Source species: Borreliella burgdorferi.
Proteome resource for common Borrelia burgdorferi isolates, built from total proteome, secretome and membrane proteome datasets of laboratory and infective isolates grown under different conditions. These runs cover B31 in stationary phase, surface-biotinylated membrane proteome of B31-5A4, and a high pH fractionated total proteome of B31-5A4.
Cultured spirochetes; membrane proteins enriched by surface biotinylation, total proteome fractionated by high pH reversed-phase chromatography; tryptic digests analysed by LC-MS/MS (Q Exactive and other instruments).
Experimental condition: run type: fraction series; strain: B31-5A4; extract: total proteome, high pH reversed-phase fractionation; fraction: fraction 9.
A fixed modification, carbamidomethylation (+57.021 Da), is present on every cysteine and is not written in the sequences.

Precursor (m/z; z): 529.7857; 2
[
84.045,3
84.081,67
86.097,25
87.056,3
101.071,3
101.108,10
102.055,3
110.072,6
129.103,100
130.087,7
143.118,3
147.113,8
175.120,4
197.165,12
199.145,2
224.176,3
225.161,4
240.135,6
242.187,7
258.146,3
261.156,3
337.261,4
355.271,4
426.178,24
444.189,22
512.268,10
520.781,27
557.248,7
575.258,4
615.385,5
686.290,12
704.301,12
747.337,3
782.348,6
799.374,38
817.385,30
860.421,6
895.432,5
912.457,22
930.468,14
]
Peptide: KIIN(+0.98)S(+79.97)FKK
Probability correct: 99%
Mods: deamidation on N4 and phosphorylation on S5; Chemical formula: C46H80N11O15P; Bond coverage: 4 of 7; Precursor neutral mass: 1057.557 Da; Order not shown by the fragments: N4-K7
Assigned peaks:
84.081 → imm(K-NH3)
86.097 → imm(L/I)
101.108 → a1
129.103 → y1-H2O
130.087 → y1-NH3
147.113 → y1
224.176 → b2-H2O
225.161 → b2-NH3
242.187 → b2
337.261 → b3-H2O
355.271 → b3
520.781 → p-H2O^2
686.290 → y5-H2O
704.301 → y5
799.374 → y6-H2O
817.385 → y6
895.432 → b7-NH3
912.457 → b7
930.468 → y7